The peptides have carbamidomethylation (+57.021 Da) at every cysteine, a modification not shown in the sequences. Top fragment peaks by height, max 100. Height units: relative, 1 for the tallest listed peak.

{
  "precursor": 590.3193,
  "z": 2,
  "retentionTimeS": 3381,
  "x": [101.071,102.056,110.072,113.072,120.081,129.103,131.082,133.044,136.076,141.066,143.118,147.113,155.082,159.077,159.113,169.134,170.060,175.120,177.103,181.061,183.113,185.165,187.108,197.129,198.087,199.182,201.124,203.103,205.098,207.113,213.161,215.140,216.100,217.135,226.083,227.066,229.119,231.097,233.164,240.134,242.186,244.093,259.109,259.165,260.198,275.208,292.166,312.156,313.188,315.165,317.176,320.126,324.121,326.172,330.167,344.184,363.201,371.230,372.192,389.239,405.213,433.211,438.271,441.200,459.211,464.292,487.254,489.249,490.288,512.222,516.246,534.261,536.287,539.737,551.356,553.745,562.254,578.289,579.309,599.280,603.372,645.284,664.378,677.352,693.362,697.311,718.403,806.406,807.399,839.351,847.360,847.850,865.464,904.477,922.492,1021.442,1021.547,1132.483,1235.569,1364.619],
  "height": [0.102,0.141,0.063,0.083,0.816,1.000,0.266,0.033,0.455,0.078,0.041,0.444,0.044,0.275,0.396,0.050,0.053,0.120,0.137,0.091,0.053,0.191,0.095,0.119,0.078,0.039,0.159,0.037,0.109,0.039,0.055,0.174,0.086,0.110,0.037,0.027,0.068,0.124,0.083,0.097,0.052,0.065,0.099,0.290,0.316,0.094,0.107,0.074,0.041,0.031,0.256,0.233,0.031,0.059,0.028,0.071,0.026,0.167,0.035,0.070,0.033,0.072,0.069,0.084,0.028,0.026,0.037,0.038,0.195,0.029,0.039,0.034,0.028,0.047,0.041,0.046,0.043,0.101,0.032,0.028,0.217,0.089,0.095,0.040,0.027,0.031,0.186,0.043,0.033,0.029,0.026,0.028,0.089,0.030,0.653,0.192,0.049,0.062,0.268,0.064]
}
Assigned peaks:
| m/z | ion |
|---|---|
| 102.056 | Imm-E |
| 120.081 | Imm-F |
| 129.103 | y1-H2O |
| 131.082 | a2 |
| 141.066 | b2-H2O |
| 147.113 | y1 |
| 159.077 | b2 |
| 240.134 | b3-H2O |
| 242.186 | y2-H2O |
| 260.198 | y2 |
| 312.156 | int(DLT-H2O) |
| 315.165 | b4 |
| 320.126 | int(GFD) |
| 326.172 | int(LTE-H2O) |
| 330.167 | int(DLT) |
| 344.184 | int(LTE) |
| 371.230 | y3-H2O |
| 389.239 | y3 |
| 433.211 | int(GFDL) |
| 459.211 | int(DLTE) |
| 490.288 | y4 |
| 603.372 | y5 |
| 718.403 | y6 |
| 865.464 | y7 |
| 904.477 | y8-H2O |
| 922.492 | y8 |
| 1021.547 | y9 |
Best hit: ASVGFDLTELK (confidence 0.99)
Modified residues: none
Matched intensity: 48%
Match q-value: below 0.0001
From protein: Uncharacterized protein (HMPREF9195_01376, A0AA87NRL0)
Location: 534-544

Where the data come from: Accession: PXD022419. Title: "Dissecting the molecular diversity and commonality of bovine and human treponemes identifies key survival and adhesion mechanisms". Experimental condition: material: cell pellet. Protease for the digest: trypsin. The data come from Q Exactive.